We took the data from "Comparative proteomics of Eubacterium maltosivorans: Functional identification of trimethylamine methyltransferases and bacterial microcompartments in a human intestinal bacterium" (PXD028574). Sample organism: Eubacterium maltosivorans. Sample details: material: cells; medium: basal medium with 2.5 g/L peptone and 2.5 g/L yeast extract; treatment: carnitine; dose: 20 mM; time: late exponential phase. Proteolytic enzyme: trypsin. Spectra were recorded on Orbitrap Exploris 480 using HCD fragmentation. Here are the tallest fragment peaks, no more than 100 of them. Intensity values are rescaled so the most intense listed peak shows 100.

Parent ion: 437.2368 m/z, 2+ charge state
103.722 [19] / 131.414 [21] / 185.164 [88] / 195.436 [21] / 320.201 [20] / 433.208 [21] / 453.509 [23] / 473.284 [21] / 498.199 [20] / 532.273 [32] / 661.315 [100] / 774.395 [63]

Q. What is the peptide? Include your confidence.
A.
- VLEVNGDK - confident

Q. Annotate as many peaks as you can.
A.
y_4	433.208
y_5 +V	532.273
y_6 +E	661.315
y_7 +L	774.395
a_2	185.164

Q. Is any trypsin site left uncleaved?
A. None were missed.